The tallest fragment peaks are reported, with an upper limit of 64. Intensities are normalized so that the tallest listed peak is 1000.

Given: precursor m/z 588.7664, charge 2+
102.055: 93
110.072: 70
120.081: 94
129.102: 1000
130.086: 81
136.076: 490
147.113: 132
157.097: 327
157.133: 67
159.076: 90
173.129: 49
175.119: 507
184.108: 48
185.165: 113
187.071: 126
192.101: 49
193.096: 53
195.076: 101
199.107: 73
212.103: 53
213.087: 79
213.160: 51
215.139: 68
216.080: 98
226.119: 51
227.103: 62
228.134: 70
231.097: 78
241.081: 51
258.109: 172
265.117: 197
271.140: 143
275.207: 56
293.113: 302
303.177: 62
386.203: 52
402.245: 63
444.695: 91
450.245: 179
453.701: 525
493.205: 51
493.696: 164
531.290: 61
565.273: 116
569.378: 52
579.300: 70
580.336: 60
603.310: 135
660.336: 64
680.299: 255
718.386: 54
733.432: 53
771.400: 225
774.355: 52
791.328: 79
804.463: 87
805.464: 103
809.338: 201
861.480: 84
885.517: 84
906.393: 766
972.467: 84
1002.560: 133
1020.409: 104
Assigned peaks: immonium E = 102.06, immonium F = 120.08, a2 = 129.10, b2 = 157.10, y1 = 175.12, int(NP-CO) = 184.11, int(PE-CO) = 199.11, int(NP) = 212.10, int(PE) = 227.10, b3 = 271.14, y2 = 303.18, y7-H2O^2 = 444.70, y3 = 450.25, y7^2 = 453.70, y4 = 565.27, y5 = 680.30, y6-H2O = 791.33, y6 = 809.34, y7 = 906.39
Best hit: GVNPEDDFQR
Reliability: high, 99%
Modifications: none
Precursor error: -2.1 ppm
Source protein: Probable rRNA-processing protein EBP2 (Ebna1bp2, Q9D903)
Location: 95-104
Organism: Mus musculus
Observed mass: 1175.518 Da
Residues the ladder does not order: G1-V2

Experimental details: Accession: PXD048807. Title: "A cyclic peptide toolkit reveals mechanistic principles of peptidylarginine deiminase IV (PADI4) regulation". Taxon: Mus musculus. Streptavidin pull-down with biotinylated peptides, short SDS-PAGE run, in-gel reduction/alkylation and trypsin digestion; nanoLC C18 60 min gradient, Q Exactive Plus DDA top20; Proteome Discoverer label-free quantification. Sample details: strain: E14 mouse embryonic stem cells; material: cell lysate; genotype: stable expression of human PADI4; extract: cyclic peptide pull-down. Digestion: trypsin. Note that fragmentation was by HCD.